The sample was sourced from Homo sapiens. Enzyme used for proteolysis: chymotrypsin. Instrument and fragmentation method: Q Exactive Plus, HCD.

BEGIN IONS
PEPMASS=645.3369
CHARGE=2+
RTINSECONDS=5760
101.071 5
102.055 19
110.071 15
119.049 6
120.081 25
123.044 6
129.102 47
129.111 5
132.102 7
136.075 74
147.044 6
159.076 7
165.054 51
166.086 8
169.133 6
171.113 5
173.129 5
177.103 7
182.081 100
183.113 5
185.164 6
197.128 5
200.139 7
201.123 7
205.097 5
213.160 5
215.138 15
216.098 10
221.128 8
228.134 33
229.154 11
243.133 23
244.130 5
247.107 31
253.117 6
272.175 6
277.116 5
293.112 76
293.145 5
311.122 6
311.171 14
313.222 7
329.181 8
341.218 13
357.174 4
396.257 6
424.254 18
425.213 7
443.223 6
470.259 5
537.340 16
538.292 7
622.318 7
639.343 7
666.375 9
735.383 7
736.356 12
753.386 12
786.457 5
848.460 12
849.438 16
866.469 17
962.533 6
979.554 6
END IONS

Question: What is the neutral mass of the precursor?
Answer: First m/z − 1.00728, then × 2: 1288.659 Da.

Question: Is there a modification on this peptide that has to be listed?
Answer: No.

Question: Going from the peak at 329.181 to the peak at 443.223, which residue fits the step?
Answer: The gap amounts to 114.042; the matching residue is asparagine (N) at residue mass 114.043.

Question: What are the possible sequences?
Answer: LNTNPVGGLLEY
Certainty: high

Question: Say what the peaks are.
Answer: 102.06 -> immonium E, 136.08 -> immonium Y, 169.13 -> internal PV-CO, 171.11 -> internal GL, 182.08 -> y1, 197.13 -> internal PV, 200.14 -> a2, 215.14 -> internal LE-CO, 216.10 -> internal NT, 228.13 -> b2, 243.13 -> internal LE, 293.11 -> y2-H2O, 311.12 -> y2, 311.17 -> b3-H2O, 329.18 -> b3, 341.22 -> internal GGLL, 424.25 -> internal PVGGL, 425.21 -> b4-H2O, 443.22 -> b4, 537.34 -> internal PVGGLL, 622.32 -> b6-NH3, 639.34 -> b6, 736.36 -> b8-NH3, 753.39 -> b8, 848.46 -> b9-H2O, 849.44 -> b9-NH3, 866.47 -> b9, 962.53 -> b10-NH3, 979.55 -> b10